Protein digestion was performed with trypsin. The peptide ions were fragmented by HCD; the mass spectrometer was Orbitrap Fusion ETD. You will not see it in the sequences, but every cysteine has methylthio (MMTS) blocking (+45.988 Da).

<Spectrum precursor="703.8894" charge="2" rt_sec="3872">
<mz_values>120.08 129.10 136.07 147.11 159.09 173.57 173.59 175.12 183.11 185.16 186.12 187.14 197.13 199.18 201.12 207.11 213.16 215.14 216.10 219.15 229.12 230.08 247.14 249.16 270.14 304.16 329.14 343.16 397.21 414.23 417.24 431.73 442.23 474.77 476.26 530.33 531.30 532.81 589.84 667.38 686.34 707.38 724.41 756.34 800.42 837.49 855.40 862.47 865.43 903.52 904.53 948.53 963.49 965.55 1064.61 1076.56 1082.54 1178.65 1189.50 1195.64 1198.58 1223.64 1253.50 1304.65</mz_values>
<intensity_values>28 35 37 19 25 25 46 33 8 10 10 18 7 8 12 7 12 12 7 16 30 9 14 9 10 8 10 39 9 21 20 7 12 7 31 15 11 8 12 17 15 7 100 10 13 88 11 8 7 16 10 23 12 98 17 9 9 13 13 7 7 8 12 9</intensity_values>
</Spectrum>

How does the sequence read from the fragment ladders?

Precursor record: m/z 703.8894 | charge 2+ | neutral mass 1405.764 Da.

y ions read from the C-terminal end; the starting point is water plus a proton (19.018):
y1 175.12: +156.10 = R
y2 304.16: +129.04 = E
y3 417.24: +113.08 = L/I
y4 530.33: +113.09 = L/I
y5 667.38: +137.05 = H
y6 724.41: +57.03 = G
y7 837.49: +113.08 = L/I
y8 965.55: +128.06 = Q
y9 1064.61: +99.06 = V
y10 1178.65: +114.04 = N
Between the last y ion and the whole peptide (MH+): 228.12 = tentatively D + L/I, or E + V, order unknown

Beginning at a proton (1.007), read the b ions from the N-terminus:
b2 229.12: +228.11 = tentatively D + L/I, or E + V, or M + P, order unknown
b3 343.16: +114.04 = N
b4 442.23: +99.07 = V

The steps fix (228.11 Da)NVQLGHLLER, where a mass stands for residues that they leave open. L stands for leucine or isoleucine, which have the same mass.

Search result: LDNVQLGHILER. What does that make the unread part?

Gap 228.11 -> LD (228.111)
Calculated mass 1405.768 Da; observed 1405.764 Da.

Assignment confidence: almost certain
Matched peaks: 724.41 (y6); 965.55 (y8); 837.49 (y7); 343.16 (b3); 175.12 (y1); 229.12 (b2); 948.53 (y8-NH3); 414.23 (a4); 417.24 (y3); 667.38 (y5); 1064.61 (y9); 530.33 (y4); 1178.65 (y10); 589.84 (y10^2+); 201.12 (a2); 442.23 (b4); 329.14 (int. DNV); 230.08 (int. DN); 304.16 (y2); 532.81 (y9^2+); 474.77 (y8-NH3^2+); 707.38 (y6-NH3)